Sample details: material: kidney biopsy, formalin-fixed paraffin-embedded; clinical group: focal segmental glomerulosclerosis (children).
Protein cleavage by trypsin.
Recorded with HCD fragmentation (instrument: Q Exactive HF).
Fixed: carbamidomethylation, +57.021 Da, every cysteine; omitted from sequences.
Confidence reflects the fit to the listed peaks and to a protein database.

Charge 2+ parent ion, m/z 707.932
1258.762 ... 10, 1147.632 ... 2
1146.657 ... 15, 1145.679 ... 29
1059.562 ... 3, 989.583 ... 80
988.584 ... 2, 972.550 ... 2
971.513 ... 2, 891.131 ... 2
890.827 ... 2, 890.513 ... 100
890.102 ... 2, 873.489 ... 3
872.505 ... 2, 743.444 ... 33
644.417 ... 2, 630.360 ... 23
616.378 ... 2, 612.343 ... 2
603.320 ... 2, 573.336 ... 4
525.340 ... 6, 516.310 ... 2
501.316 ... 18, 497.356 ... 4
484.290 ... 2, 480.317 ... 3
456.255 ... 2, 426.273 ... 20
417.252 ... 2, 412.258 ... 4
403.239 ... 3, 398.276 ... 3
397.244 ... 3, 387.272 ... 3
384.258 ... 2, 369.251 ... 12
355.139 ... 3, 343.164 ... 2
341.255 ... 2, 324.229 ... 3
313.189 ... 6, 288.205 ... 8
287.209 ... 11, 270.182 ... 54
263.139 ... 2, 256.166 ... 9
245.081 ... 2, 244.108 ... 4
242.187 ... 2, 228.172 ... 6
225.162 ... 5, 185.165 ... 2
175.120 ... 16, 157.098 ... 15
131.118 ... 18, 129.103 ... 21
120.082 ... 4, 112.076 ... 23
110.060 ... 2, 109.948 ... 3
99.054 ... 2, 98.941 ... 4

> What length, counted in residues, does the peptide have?
Residue count: 12.

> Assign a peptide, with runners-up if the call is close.
- GVLK[Formyl]VFLENVIR	90%

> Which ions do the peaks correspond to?
y1 +R	175.120
y2 +I	288.205
y3 +V	387.272
y4 +N	501.316
y5 +E	630.360
y6 +L	743.444
y7 +F	890.513
y8 +V	989.583
y9 +K[Formyl]	1145.679
y9^2+	573.336
y10 +L	1258.762
b2 +GV	157.098
b3 +L	270.182
b4 +K[Formyl]	426.273
b5 +V	525.340
y4-NH3	484.290
y7-H2O	872.505
y7-NH3	873.489
y8-NH3	972.550
a2	129.103
a3	242.187
a4	398.276
internal-K[Formyl]V-CO	228.172
internal-K[Formyl]V	256.166
internal-ENV	343.164
internal-VLK[Formyl]	369.251
internal-K[Formyl]VF	403.239
imm F	120.082

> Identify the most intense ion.
The signal at m/z 890.513 corresponds to y7, namely the last 7 residues (FLENVIR), charge 1+.

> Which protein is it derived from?
Histone H4 (H4C1, P62805), residues 57 to 68.

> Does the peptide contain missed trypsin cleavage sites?
No missed sites.